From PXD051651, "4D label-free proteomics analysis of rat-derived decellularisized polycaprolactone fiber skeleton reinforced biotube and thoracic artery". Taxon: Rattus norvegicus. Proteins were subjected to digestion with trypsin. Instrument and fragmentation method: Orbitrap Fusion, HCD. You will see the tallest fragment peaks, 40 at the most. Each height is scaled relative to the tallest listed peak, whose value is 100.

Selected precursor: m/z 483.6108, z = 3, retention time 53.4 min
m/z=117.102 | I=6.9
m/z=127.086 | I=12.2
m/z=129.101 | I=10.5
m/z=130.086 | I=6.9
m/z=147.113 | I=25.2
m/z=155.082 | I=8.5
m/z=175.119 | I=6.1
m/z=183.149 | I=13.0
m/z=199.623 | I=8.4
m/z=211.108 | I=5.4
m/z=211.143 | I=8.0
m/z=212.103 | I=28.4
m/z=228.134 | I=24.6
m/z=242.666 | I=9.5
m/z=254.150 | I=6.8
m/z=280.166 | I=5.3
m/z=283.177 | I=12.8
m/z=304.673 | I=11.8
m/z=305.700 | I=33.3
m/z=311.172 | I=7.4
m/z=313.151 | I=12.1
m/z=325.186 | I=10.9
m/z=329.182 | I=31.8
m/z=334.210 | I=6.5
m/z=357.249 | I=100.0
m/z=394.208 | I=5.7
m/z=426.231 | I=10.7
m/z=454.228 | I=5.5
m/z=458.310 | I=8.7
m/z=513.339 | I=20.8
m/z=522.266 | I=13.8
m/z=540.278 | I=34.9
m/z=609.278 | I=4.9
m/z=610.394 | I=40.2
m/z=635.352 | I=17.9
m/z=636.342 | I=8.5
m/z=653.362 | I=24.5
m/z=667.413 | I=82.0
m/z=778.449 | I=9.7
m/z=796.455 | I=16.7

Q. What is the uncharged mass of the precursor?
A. 1447.811 Da, found by subtracting 1.00728 from the m/z and multiplying the difference by 3.

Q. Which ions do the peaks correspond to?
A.
y1: 147.113
y3: 357.249
y5: 513.339
y6: 610.394
y6^2+: 305.700
y7: 667.413
y7^2+: 334.210
y8: 796.455
b2: 228.134
b3: 329.182
b4: 426.231
b5: 540.278
b6: 653.362
y1-18: 129.101
y1-17: 130.086
y8-18: 778.449
b2-17: 211.108
b3-18: 311.172
b5-18: 522.266
b6-18: 635.352
int GP-28: 127.086
int GP: 155.082
int PI-28: 183.149
int PI: 211.143
int PN: 212.103
int PGV: 254.150
int TPN: 313.151
int PNL: 325.186
int PNLE: 454.228

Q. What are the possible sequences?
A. VQTPNLEGPGVPIK 0.90

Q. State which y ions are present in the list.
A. y1, y3, y5, y6, y7 and y8.

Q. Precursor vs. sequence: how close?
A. Since the calculated m/z is 483.6084, the error works out to +4.9 ppm.